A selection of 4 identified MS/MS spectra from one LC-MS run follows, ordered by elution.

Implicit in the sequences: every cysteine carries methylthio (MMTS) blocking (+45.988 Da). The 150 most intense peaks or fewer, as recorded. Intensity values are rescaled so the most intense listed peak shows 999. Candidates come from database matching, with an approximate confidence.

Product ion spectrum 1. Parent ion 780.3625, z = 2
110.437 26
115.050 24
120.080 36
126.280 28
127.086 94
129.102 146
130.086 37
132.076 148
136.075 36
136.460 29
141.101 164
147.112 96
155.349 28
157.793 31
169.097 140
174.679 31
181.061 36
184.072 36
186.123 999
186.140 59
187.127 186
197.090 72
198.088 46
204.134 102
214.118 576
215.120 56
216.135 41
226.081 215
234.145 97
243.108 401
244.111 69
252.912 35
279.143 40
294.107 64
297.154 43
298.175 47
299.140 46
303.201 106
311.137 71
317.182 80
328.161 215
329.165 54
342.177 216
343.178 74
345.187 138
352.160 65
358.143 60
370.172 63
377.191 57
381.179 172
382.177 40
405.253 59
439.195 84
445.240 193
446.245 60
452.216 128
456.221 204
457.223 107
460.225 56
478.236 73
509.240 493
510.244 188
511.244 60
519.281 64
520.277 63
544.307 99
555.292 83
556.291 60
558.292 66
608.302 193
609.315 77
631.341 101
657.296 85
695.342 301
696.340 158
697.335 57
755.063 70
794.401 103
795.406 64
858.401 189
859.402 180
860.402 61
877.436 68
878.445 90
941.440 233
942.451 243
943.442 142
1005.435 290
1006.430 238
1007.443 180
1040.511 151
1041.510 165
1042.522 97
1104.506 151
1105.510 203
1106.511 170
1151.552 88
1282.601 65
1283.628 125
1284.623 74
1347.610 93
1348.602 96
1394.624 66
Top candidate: NVNQVM[Oxidation]YSVGAM[Oxidation]SK
Confidence in the match: very strong
Chemical formula: C64H106N18O23S2; Neutral mass: 1558.710 Da
What each peak is: 186.123 -> a2; 214.118 -> b2; 509.240 -> y5; 243.108 -> internal-NQ; 695.342 -> y7; 1005.435 -> y9; 942.451 -> y9-CH4SO M+1; 1006.430 -> y9 M+1; 941.440 -> y9-CH4SO; 342.177 -> internal-VNQ; 328.161 -> b3; 456.221 -> b4; 1105.510 -> y10 M+1; 608.302 -> y6; 445.240 -> y5-CH4SO; 858.401 -> y8; 510.244 -> y5 M+1; 187.127 -> a2 M+1; 859.402 -> y8 M+1; 381.179 -> y3; 1106.511 -> y10 M+2; 1041.510 -> y10-CH4SO M+1; 696.340 -> y7 M+1; 1104.506 -> y10; 1040.511 -> y10-CH4SO; 129.102 -> y1-H2O; 452.216 -> y4; 457.223 -> b4 M+1; 794.401 -> y8-CH4SO; 631.341 -> y7-CH4SO; 544.307 -> y6-CH4SO; 234.145 -> y2; 147.112 -> y1; 439.195 -> b4-NH3; 555.292 -> b5; 317.182 -> y3-CH4SO; 343.178 -> internal-VNQ M+1; 197.090 -> b2-NH3; 311.137 -> b3-NH3; 244.111 -> internal-NQ M+1; 1282.601 -> y12-CH4SO; 795.406 -> y8-CH4SO M+1; 860.402 -> y8 M+2; 446.245 -> y5-CH4SO M+1; 556.291 -> b5 M+1; 511.244 -> y5 M+2; 215.120 -> b2 M+1; 329.165 -> b3 M+1; 216.135 -> y2-H2O; 130.086 -> y1-NH3; 136.075 -> imm. Y

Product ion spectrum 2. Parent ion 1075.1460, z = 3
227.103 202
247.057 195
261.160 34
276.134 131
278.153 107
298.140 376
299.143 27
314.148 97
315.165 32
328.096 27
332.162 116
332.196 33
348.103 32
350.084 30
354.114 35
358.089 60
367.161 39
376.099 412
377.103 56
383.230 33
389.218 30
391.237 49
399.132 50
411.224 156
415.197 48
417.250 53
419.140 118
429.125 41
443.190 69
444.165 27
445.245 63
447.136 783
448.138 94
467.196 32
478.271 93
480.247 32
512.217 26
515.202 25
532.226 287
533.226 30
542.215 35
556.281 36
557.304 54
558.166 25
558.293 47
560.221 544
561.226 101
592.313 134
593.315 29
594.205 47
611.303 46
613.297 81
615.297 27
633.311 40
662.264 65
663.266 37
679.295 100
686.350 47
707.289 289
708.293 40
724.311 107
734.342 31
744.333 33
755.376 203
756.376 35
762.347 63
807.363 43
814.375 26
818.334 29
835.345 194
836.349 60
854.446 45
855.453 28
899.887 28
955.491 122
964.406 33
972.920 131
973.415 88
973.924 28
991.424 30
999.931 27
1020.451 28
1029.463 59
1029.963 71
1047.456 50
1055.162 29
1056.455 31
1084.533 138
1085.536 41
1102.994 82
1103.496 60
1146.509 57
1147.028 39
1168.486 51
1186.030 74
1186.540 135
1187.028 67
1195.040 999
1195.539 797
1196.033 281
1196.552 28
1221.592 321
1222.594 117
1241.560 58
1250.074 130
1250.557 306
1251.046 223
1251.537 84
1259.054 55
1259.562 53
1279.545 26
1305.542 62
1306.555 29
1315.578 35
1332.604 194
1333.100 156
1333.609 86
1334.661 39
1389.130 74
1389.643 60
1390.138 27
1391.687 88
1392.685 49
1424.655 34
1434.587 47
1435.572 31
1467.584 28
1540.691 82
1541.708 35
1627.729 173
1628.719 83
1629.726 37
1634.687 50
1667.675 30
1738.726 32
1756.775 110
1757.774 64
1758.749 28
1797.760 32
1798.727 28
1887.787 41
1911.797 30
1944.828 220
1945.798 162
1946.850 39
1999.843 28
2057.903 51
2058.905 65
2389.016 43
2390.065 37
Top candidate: CPEALFQPSFLGMESCGIHETVYNSIMK
Confidence in the match: very strong
Chemical formula: C140H215N33O42S6; Neutral mass: 3222.416 Da
What each peak is: 1195.040 -> y21(2+); 1195.539 -> y21(2+) M+1; 447.136 -> b4; 560.221 -> b5; 376.099 -> b3; 298.140 -> internal-PEA; 1221.592 -> y10; 1250.557 -> y22-NH3(2+); 707.289 -> b6; 532.226 -> a5; 1196.033 -> y21(2+) M+2; 1944.828 -> y17; 755.376 -> y6; 227.103 -> internal-PE; 247.057 -> b2; 835.345 -> b7; 1332.604 -> y23(2+); 1627.729 -> y14; 1333.100 -> y23(2+) M+1; 411.224 -> internal-PEAL; 1084.533 -> y9; 1186.540 -> y21-H2O(2+) M+1; 592.313 -> y5; 276.134 -> internal-FQ; 972.920 -> y17(2+); 1250.074 -> y22-H2O(2+); 955.491 -> y8; 419.140 -> a4; 1222.594 -> y10 M+1; 332.162 -> internal-PSF; 1756.775 -> y15; 278.153 -> y2; 561.226 -> b5 M+1; 679.295 -> a6; 314.148 -> internal-PSF-H2O; 448.138 -> b4 M+1; 478.271 -> y4; 1391.687 -> y12; 973.415 -> y17(2+) M+1; 1333.609 -> y23(2+) M+2; 1628.719 -> y14 M+1; 1540.691 -> y13; 1102.994 -> y19(2+); 1389.130 -> y24(2+); 1186.030 -> y21-H2O(2+); 1029.963 -> y18(2+) M+1; 2058.905 -> y18 M+1; 1757.774 -> y15 M+1; 445.245 -> internal-PSFL; 762.347 -> y13-NH3(2+); 836.349 -> b7 M+1; 1389.643 -> y24(2+) M+1; 358.089 -> b3-H2O; 1103.496 -> y19(2+) M+1; 1029.463 -> y18(2+); 1146.509 -> y20(2+); 377.103 -> b3 M+1; 1259.054 -> y22(2+); 1259.562 -> y22(2+) M+1; 2057.903 -> y18; 1392.685 -> y12 M+1; 391.237 -> y3; 558.293 -> internal-PEALF; 686.350 -> internal-PEALFQ; 611.303 -> y10(2+); 854.446 -> y7; 1085.536 -> y9 M+1; 1887.787 -> y16; 429.125 -> b4-H2O; 708.293 -> b6 M+1; 1334.661 -> y11; 1629.726 -> y14 M+2; 756.376 -> y6 M+1; 542.215 -> b5-H2O; 1424.655 -> y25(2+); 261.160 -> internal-LF; 332.196 -> internal-ALF; 964.406 -> y17-NH3(2+); 315.165 -> internal-NSI; 348.103 -> a3; 389.218 -> internal-LFQ; 533.226 -> a5 M+1; 593.315 -> y5 M+1; 1020.451 -> y18-H2O(2+); 973.924 -> y17(2+) M+2; 855.453 -> y7 M+1; 1390.138 -> y24(2+) M+2; 299.143 -> internal-PEA M+1; 814.375 -> y14(2+)

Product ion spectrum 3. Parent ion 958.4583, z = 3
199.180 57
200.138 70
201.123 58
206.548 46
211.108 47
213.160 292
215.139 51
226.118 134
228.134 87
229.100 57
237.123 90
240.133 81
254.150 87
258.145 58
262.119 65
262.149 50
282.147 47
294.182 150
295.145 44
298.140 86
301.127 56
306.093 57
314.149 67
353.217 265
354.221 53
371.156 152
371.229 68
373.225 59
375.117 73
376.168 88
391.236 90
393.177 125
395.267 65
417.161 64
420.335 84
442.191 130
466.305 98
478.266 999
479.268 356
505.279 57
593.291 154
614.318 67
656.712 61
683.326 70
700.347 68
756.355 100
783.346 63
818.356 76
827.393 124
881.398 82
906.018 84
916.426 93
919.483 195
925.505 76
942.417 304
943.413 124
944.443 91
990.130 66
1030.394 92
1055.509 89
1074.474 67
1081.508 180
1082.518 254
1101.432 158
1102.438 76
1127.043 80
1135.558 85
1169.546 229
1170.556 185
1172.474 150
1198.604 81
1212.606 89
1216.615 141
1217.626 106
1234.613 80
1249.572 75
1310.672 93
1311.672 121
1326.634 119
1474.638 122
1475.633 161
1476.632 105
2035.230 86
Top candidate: VIISAPSADAPMFVCGVNLDAYDPSFK
Confidence in the match: strong
Chemical formula: C129H197N29O39S3; Neutral mass: 2872.353 Da
What each peak is: 478.266 -> y4; 479.268 -> y4 M+1; 942.417 -> y8; 213.160 -> b2; 1169.546 -> y10; 1170.556 -> y10 M+1; 1475.633 -> y13 M+1; 593.291 -> y5; 371.156 -> internal-PSAD; 294.182 -> y2; 442.191 -> internal-PSADA; 827.393 -> y7; 943.413 -> y8 M+1; 1474.638 -> y13; 1476.632 -> y13 M+2; 756.355 -> y6; 466.305 -> b5-H2O; 1055.509 -> y9; 376.168 -> internal-PMF; 925.505 -> b10; 395.267 -> b4-H2O; 306.093 -> internal-VCG

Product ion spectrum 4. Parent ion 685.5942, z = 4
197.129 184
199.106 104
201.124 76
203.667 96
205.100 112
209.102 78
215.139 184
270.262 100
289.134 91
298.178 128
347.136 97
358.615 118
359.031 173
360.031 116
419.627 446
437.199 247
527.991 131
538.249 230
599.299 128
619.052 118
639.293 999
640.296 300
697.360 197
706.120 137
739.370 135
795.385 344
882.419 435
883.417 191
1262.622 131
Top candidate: LTTPTYGDLNHLVSLTMSGVTTCLR
Confidence in the match: strong
Chemical formula: C117H195N31O38S3; Neutral mass: 2738.348 Da
What each peak is: 639.293 -> y5; 882.419 -> y8; 795.385 -> y7; 640.296 -> y5 M+1; 437.199 -> y3; 538.249 -> y4; 883.417 -> y8 M+1; 197.129 -> b2-H2O; 215.139 -> b2; 298.178 -> b3-H2O; 199.106 -> internal-TP; 201.124 -> internal-SL

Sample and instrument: Sample origin: Diaphorina citri. The study compares protein profiles of blue and non-blue (gray and yellow) color morphs of the Asian citrus psyllid, which differ in flight capacity and in how efficiently they transmit the Huanglongbing-associated bacterium. It also asks how infection with that bacterium changes the abundance of immunity-related proteins in each morph. The digest was prepared with trypsin. The instrument used was Q Exactive.